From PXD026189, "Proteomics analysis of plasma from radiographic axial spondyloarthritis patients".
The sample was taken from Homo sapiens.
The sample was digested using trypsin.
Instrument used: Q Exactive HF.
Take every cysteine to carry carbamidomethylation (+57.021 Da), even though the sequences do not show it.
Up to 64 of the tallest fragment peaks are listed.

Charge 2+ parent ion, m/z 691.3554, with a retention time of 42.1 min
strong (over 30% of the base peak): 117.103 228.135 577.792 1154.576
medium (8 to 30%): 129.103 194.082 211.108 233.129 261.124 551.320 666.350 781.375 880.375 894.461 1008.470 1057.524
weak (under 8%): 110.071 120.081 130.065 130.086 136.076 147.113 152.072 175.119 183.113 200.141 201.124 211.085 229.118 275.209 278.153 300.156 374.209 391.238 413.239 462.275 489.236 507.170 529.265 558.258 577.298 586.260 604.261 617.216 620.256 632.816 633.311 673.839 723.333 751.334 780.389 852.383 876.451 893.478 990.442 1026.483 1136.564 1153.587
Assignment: VQPYLDDFQ[Deamidated]KK - 98%
Modified residues: deamidation on Q9 | Formula: C64H96N14O20 | Precursor error: +2.7 ppm | Matched intensity: 76% | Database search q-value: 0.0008 | From protein: Apolipoprotein A-I (APOA1, P02647) | Organism: Homo sapiens | Precursor neutral mass: 1380.696 Da | Order taken from the database: V1-Q2, F8-Q9
Ion assignments: {"147.11": "y_1", "275.21": "y_2", "551.32": "y_4", "666.35": "y_5", "781.38": "y_6", "894.46": "y_7", "1057.52": "y_8", "529.27": "y_8 2+", "1154.58": "y_9", "577.79": "y_9 2+", "228.14": "b_2", "129.10": "y_1-H2O", "130.09": "y_1-NH3", "876.45": "y_7-H2O", "1136.56": "y_9-H2O", "632.82": "y_10-H2O 2+", "633.31": "y_10-NH3 2+", "211.11": "b_2-NH3", "200.14": "a_2", "201.12": "internal LD-CO", "229.12": "internal LD", "233.13": "internal PY-CO", "261.12": "internal PY", "374.21": "internal PYL", "489.24": "internal PYLD", "507.17": "internal DDFQ[Deamidated]", "604.26": "internal PYLDD", "751.33": "internal PYLDDF", "120.08": "F immonium", "136.08": "Y immonium"}